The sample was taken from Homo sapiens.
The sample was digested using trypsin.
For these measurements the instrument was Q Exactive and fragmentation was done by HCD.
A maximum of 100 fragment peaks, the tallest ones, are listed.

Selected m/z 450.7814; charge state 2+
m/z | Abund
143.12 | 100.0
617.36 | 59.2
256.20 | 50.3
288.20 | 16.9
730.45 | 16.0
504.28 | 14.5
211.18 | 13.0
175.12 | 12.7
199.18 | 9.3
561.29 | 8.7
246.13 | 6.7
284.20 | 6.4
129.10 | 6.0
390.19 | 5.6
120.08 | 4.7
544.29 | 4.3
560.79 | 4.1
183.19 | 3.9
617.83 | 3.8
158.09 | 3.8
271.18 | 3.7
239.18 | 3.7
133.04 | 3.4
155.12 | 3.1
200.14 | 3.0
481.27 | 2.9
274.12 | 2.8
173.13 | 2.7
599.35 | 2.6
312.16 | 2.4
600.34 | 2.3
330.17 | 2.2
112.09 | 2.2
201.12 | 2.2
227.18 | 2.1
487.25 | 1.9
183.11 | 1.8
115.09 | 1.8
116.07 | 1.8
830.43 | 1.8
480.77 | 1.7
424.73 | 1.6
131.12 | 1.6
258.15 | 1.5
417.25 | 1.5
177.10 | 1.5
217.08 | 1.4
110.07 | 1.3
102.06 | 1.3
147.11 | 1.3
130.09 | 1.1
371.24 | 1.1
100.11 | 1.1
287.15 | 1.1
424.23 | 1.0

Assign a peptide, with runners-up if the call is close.
(cam)-LIISELR
How sure: strong, 85%
Could also be: none

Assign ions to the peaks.
  175.12 y1
  288.20 y2
  417.25 y3
  504.28 y4
  617.36 y5
  730.45 y6
  284.20 b2
  158.09 y1-NH3
  271.18 y2-NH3
  487.25 y4-NH3
  599.35 y5-H2O
  143.12 a1
  256.20 a2
  173.13 IS-CO internal
  183.11 IS-H2O internal
  199.18 II-CO internal
  201.12 IS internal
  217.08 SE internal
  227.18 II internal
  312.16 ISE-H2O internal
  330.17 ISE internal
  102.06 immonium E
  112.09 immonium R-NH3

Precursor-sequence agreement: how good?
The calculated value is m/z 450.7793, and the resulting error is +4.7 ppm.

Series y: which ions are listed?
y1, y2, y3, y4, y5 and y6.

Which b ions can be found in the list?
b2.

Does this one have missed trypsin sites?
None present.